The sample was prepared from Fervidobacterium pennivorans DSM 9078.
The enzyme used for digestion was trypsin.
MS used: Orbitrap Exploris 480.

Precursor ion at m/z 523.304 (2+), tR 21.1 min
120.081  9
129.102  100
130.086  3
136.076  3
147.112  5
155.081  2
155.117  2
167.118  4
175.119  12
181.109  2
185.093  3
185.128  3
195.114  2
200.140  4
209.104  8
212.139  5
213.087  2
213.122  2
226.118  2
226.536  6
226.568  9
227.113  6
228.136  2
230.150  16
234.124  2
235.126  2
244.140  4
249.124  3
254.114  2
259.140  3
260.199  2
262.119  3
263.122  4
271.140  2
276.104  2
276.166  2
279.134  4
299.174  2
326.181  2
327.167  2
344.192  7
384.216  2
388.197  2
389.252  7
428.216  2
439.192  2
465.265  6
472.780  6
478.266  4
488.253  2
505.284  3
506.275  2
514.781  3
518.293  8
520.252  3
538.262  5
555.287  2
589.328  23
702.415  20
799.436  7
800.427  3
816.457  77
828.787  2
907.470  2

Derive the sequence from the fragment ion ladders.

The precursor, m/z 523.304 with charge state 2+, has neutral mass 1044.593 Da.

Starting from water plus a proton (19.018), the y series reads from the C-terminus:
y1 175.119: +156.101 = R
y2 276.166: +101.047 = T
y3 389.252: +113.086 = L/I
y4 518.293: +129.041 = E
y5 589.328: +71.035 = A
y6 702.415: +113.087 = L/I
y7 816.457: +114.042 = N
Between the last y ion and the whole peptide (MH+): 229.14 = a gap (could be K + T, in either order)

For the b series, read from the N-terminus and start from a proton (1.007):
b2 230.150: +229.143 = a gap (could be K + T, in either order)
b3 344.192: +114.042 = N

Result: [229.143 Da]NLAELTR, incomplete where a mass is shown. L = Leu or Ile.

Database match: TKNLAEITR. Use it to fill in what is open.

229.143 = TK (calculated 229.143)
Total: 1044.593 Da calculated, 1044.593 Da from the precursor.

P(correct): 0.99
Marked peaks: y7 816.457, y5 589.328, y6 702.415, b2 230.150, y1 175.119, y4 518.293, y7-NH3 799.436, b3 344.192, y3 389.252, y8++ 472.780, b2-H2O 212.139, NL-CO internal 200.140, y2-NH3 259.140, LA internal 185.128, y2 276.166, NLAE internal 428.216, b2-NH3 213.122, b3-NH3 327.167, NL internal 228.136, b3-H2O 326.181, NLA internal 299.174